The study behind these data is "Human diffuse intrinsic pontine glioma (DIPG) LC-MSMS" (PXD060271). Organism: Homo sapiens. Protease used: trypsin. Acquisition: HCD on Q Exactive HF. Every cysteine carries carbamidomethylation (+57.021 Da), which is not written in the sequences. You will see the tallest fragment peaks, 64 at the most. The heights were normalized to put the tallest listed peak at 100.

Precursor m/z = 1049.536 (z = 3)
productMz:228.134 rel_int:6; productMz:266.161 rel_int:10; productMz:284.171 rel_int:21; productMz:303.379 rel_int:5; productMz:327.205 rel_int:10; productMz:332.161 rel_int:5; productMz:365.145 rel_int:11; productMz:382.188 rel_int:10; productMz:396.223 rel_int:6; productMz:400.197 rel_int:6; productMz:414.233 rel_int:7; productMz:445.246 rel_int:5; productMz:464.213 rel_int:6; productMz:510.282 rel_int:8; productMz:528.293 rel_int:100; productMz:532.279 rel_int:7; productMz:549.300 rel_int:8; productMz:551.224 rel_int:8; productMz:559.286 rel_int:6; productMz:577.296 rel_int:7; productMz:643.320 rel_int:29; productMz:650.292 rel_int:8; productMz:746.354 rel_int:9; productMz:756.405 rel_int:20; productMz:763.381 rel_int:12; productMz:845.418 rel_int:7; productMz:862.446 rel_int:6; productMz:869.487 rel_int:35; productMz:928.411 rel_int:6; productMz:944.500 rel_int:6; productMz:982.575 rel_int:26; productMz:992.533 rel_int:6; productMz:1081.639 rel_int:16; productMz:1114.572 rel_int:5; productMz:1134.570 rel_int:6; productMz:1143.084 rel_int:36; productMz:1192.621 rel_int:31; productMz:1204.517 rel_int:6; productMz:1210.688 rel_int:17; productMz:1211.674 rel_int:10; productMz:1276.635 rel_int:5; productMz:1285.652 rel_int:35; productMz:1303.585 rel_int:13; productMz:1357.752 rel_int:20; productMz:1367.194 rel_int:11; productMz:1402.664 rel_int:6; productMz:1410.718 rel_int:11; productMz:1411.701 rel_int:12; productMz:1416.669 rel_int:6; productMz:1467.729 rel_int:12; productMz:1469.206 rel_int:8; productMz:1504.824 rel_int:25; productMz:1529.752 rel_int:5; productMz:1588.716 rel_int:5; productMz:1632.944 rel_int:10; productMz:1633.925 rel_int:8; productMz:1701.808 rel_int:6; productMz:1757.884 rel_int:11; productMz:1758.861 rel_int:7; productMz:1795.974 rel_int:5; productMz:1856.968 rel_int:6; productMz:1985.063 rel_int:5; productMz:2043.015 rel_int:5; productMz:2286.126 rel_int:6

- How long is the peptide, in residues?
  Residue count: 26.

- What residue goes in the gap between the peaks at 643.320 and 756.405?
  That is a gap of 113.085, so it matches leucine or isoleucine (L/I) (residue mass 113.084).

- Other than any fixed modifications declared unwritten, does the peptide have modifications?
  No, nothing to report.

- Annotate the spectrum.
  228.134 int LN | 266.161 y2-18 | 284.171 y2 | 327.205 b3 | 365.145 int NSY | 382.188 int PFH | 396.223 b4-18 | 414.233 b4 | 510.282 y4-18 | 528.293 y4 | 549.300 a5 | 551.224 int NSYW | 559.286 b5-18 | 577.296 b5 | 643.320 y5 | 746.354 b6-17 | 756.405 y6 | 763.381 b6 | 845.418 b7-17 | 862.446 b7 | 869.487 y7 | 982.575 y8 | 992.533 y16(2+) | 1081.639 y9 | 1114.572 y18(2+) | 1134.570 y19-17(2+) | 1143.084 y19(2+) | 1192.621 y20(2+) | 1210.688 y10 | 1276.635 y21-18(2+) | 1285.652 y21(2+) | 1357.752 y11 | 1367.194 y22(2+) | 1410.718 y23(2+) | 1467.729 y24(2+) | 1504.824 y12 | 1632.944 y13 | 1795.974 y14

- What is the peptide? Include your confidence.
  VLNSYWVGEDSTYKFFEVILIDPFHK [high]

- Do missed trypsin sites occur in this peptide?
  1 missed, following K14.

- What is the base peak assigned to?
  That peak, m/z 528.293, is y4: the last 4 residues (PFHK), charge 1+.

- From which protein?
  Large ribosomal subunit protein eL15 (RPL15, P61313), residues 115 to 140.

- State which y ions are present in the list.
  y2, y4, y5, y6, y7, y8, y9, y10, y11, y12, y13, y14, y16, y18, y19, y20, y21, y22, y23 and y24.